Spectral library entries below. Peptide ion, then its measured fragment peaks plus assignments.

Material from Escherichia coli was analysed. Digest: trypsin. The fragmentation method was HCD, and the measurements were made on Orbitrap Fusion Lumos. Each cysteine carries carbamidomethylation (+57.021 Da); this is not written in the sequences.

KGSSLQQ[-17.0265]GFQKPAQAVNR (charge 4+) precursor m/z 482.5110
242.187 : 100
473.274 : 90 [b5]
663.852 : 87 [y12++]
755.419 : 79 [y7]
178.286 : 63
459.269 : 58 [y4]
719.369 : 55 [y13-NH3++]
608.335 : 49 [y11++]
360.189 : 44 [b4]
485.924 : 41 [y13+++ isotope]
601.332 : 32 [b6]
442.261 : 30 [y8++]
497.777 : 29 [y9-NH3++]
579.825 : 28 [y10++]
388.232 : 26 [y3]
485.590 : 25 [y13+++]
506.290 : 24 [y9++]
342.178 : 23 [b4-H2O]
479.587 : 23
490.300 : 22
289.163 : 21 [y2]
590.956 : 21
455.263 : 20 [b5-H2O]
670.854 : 19 [b13++]
769.387 : 19 [b8]
433.747 : 18 [y8-NH3++]
240.135 : 18
478.510 : 18 [p-NH3++++ isotope]
738.393 : 17 [y7-NH3]
497.285 : 16
399.167 : 15
599.822 : 15 [y11-NH3++]
593.311 : 15
385.197 : 15 [b8++]
200.176 : 15
478.256 : 15 [p-NH3++++]
386.886 : 14 [y10+++]
655.339 : 14 [y12-NH3++]
445.278 : 14 [a5]
728.382 : 13 [y13++ isotope]
178.291 : 13
587.328 : 13 [y5]
175.119 : 13 [y1]
712.362 : 13 [b7]
223.142 : 13
180.106 : 12
710.854 : 12
590.302 : 12
274.159 : 12
727.881 : 12 [y13++]
239.151 : 11
301.170 : 11 [b6++]
157.134 : 11
734.884 : 10 [b14++]
292.170 : 10
333.157 : 10 [int. GFQ]
240.098 : 10 [int. QQ[-17.0265]]
662.840 : 10
752.361 : 10 [b8-NH3]
185.129 : 9
444.189 : 9 [int. QQ[-17.0265]GF]
883.512 : 9 [y8]
679.366 : 8
470.249 : 8
Probability correct: 90%

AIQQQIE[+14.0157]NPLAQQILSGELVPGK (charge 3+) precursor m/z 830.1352
301.188 : 100 [y3]
715.384 : 17
899.523 : 16 [y9]
939.493 : 16 [b8]
1094.606 : 13
1130.617 : 11
949.473 : 11
682.391 : 9 [b6]
786.439 : 9 [y8]
795.941 : 9
699.407 : 8 [y7]
228.135 : 8
1045.072 : 8
825.450 : 8 [b7]
569.307 : 8 [b5]
795.440 : 7
1012.607 : 7 [y10]
400.257 : 7 [y4]
1149.630 : 7 [b10]
924.518 : 6
1220.667 : 6 [b11]
988.530 : 6
1066.587 : 6
204.135 : 6 [y2]
1249.719 : 5
257.125 : 5 [int. QQ]
1031.070 : 5
851.982 : 5
974.527 : 5
1015.844 : 5
739.399 : 5
178.290 : 5
1038.566 : 5
824.730 : 4
738.898 : 4
949.138 : 4
313.188 : 4 [b3]
987.167 : 4
714.382 : 4
387.189 : 4 [int. LSGE]
762.703 : 3
518.777 : 3
921.991 : 3
1037.563 : 3 [b9 isotope]
827.942 : 3
1140.667 : 3 [y11]
178.285 : 3
1001.493 : 3
820.926 : 3
908.488 : 3
1036.551 : 3 [b9]
824.779 : 3
1589.870 : 3 [b14]
1476.785 : 3 [b13]
1348.727 : 3 [b12]
986.513 : 3
441.247 : 3 [b4]
775.956 : 3
1268.724 : 3 [y12]
1339.762 : 3 [y13]
1122.105 : 3
1022.568 : 3
944.951 : 2
921.488 : 2 [b8-H2O]
Probability correct: 90%